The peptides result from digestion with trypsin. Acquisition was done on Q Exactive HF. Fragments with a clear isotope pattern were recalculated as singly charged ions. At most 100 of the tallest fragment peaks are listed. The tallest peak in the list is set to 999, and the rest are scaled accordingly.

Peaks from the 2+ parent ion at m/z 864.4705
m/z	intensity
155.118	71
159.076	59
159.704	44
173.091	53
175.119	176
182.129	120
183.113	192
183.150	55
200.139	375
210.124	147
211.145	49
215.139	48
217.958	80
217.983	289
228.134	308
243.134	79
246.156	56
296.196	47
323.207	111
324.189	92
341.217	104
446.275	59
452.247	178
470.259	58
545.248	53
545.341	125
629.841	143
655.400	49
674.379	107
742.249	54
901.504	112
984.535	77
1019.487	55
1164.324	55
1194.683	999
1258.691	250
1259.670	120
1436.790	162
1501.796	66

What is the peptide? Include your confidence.
QVLEPLM[Oxidation]NLEVTVAR
Confidence: very strong

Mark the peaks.
1194.683 → y11-64
200.139 → a2
228.134 → b2
1258.691 → y11
452.247 → b4-18
175.119 → y1
210.124 → b2-18
629.841 → y11^2+
545.341 → y5
901.504 → y8
323.207 → b3-18
674.379 → y6
341.217 → b3
324.189 → b3-17
243.134 → LE internal
446.275 → y4
470.259 → b4
246.156 → y2
183.150 → PL-28 internal
211.145 → PL internal
215.139 → LE-28 internal

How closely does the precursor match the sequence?
The error is -1.3 ppm relative to the theoretical m/z of 864.4717.

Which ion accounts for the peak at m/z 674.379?
m/z 674.379 is due to y6, that is, the last 6 residues (EVTVAR), charge 1+.

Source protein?
Ribosome-releasing factor 2, mitochondrial (GFM2, Q969S9), residues 684 to 698.